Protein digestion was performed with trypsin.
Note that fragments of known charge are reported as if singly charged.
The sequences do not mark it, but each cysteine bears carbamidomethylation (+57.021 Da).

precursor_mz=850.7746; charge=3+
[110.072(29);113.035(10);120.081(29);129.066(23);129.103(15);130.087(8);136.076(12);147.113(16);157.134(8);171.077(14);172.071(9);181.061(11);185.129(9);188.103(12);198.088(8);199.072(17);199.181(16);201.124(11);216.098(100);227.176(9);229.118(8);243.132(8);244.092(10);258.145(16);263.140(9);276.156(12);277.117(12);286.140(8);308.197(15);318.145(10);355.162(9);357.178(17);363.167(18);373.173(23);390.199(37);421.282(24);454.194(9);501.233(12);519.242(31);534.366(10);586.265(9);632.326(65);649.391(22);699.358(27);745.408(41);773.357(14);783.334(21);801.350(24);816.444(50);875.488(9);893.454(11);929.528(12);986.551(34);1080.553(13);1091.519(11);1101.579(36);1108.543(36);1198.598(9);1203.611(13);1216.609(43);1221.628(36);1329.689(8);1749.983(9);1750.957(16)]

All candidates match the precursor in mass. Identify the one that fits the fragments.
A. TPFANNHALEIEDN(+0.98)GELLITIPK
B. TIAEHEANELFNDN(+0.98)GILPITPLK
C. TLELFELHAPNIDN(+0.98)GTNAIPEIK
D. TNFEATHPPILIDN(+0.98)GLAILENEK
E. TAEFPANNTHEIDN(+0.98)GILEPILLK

D: TNFEATHPPILIDN(+0.98)GLAILENEK. How many b and y ions match? 1 for A, 2 for B, 1 for C, 19 for D and 1 for E.

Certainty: 0.99
Ions assigned:
- H immonium, 110.072
- F immonium, 120.081
- y1-H2O+, 129.103
- y1-NH3+, 130.087
- y1+, 147.113
- internal-LA-CO, 157.134
- internal-LA, 185.129
- a2+, 188.103
- b2-H2O+, 198.088
- b2-NH3+, 199.072
- internal-IL-CO, 199.181
- internal-ID-CO, 201.124
- b2+, 216.098
- internal-IL, 227.176
- internal-ID, 229.118
- internal-LE, 243.132
- internal-EN, 244.092
- y2-H2O+, 258.145
- y2+, 276.156
- internal-FE, 277.117
- internal-N(+0.98)GL, 286.140
- internal-PPI, 308.197
- internal-LEN, 357.178
- b3+, 363.167
- y3-NH3+, 373.173
- y3+, 390.199
- internal-PPIL, 421.282
- y4-H2O+, 501.233
- y4+, 519.242
- internal-PPILI, 534.366
- y5+, 632.326
- internal-PPILID, 649.391
- y6+, 745.408
- a7+, 773.357
- b7-H2O+, 783.334
- b7+, 801.350
- y7+, 816.444
- y16++, 875.488
- y8+, 929.528
- y9+, 986.551
- a10+, 1080.553
- b10-NH3+, 1091.519
- y10+, 1101.579
- b10+, 1108.543
- y11-H2O+, 1198.598
- b11-H2O+, 1203.611
- y11+, 1216.609
- b11+, 1221.628
- y12+, 1329.689
- y16+, 1749.983